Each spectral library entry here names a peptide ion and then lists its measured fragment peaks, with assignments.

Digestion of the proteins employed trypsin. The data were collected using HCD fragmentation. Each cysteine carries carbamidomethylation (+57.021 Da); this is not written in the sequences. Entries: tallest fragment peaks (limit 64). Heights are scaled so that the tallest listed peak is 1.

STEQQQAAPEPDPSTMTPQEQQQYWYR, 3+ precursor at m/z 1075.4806
[167.0334,0.072]|[168.0652,0.487]|[171.0765,0.060] b2-H2O|[175.1185,0.184] y1|[185.0913,0.083]|[186.0757,0.374]|[197.0443,0.061]|[199.1069,0.064]
[204.0863,1.000]|[213.0865,0.103]|[226.1181,0.099]|[227.1021,0.130]|[240.0974,0.176]|[257.1240,0.121]|[258.1078,0.062]|[268.1288,0.079]
[274.0916,0.489]|[292.1023,0.141]|[311.1349,0.058]|[338.1816,0.157] y2|[366.1389,0.628]|[368.1578,0.076]|[412.2548,0.081]|[439.1846,0.092] internal PEPD
[446.1864,0.061] b4|[524.2599,0.156] y3|[657.2341,0.062]|[687.3242,0.112] y4|[688.3163,0.219]|[702.3041,0.073] b6|[713.3295,0.234] y10++|[713.8306,0.310] y10++ M+1
[755.3270,0.092] b7-H2O|[756.3192,0.063] b7-NH3|[763.8522,0.075] y11++|[764.3564,0.081] y11++ M+1|[773.3394,0.215] b7|[815.3865,0.068] y5|[816.3845,0.070] a8|[826.3676,0.101] b8-H2O
[827.3607,0.110]|[844.3779,0.443] b8|[943.4371,0.071] y6|[956.4005,0.095]|[971.9377,0.081] y15++|[972.4418,0.207]|[1070.1345,0.074]|[1071.4873,0.222]
[1077.5024,0.366]|[1077.9775,0.147] y17++|[1078.4789,0.339] y17++ M+1|[1107.5344,0.075]|[1182.5212,0.070] y8-H2O|[1191.0276,0.278] y19++|[1191.5273,0.789]|[1200.5392,0.091] y8
[1227.0419,0.267]|[1283.5619,0.057]|[1425.6526,0.451] y10|[1426.6532,0.566] y10 M+1|[1526.7051,0.106] y11|[1527.7003,0.147] y11 M+1|[1800.7803,0.076]|[1943.8804,0.096]
P(correct): 99%

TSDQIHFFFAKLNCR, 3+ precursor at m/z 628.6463
[159.0918,0.388]|[161.0923,0.311] a2|[168.0663,0.198]|[171.0769,0.140] b2-H2O|[173.1295,0.131]|[175.1191,0.228] y1|[189.0870,0.186] b2|[199.0713,0.684]
[201.1237,0.154]|[204.0869,0.729]|[207.1129,0.152]|[221.1295,0.125]|[226.0828,0.295]|[227.3202,0.153]|[229.1188,0.136]|[243.1090,0.159]
[244.0934,0.108]|[244.1660,0.126]|[249.1234,0.118]|[278.0786,0.164]|[285.1351,0.192]|[290.0812,0.293]|[295.1036,0.396]|[339.1673,0.156]
[341.0919,0.144]|[366.1403,0.168]|[386.1126,0.728]|[396.1534,0.164]|[403.1650,0.251]|[407.1216,0.114]|[424.1466,0.589]|[432.1682,0.111] b4
[449.1928,0.175] y3|[498.1287,0.371]|[515.1550,1.000]|[562.2782,0.404] y4|[566.2886,0.199]|[586.3305,0.396]|[594.9609,0.227] y14+++|[600.2486,0.132]
[605.7443,0.118]|[606.3092,0.113]|[611.2183,0.183]|[612.2174,0.189]|[622.9753,0.238] parent-NH3+++|[623.3005,0.217]|[625.3375,0.117]|[640.8450,0.111]
[654.2490,0.113]|[657.8651,0.115]|[670.3428,0.350] y10++|[690.3754,0.124] y5|[714.3975,0.135]|[726.8778,0.128] y11++|[748.0090,0.200]|[761.4077,0.303] y6
[828.9583,0.228]|[830.4250,0.111]|[848.9265,0.210]|[892.4448,0.173]|[908.4788,0.199] y7|[1035.4193,0.145]|[1055.5447,0.265] y8|[1202.6156,0.264] y9
P(correct): 99%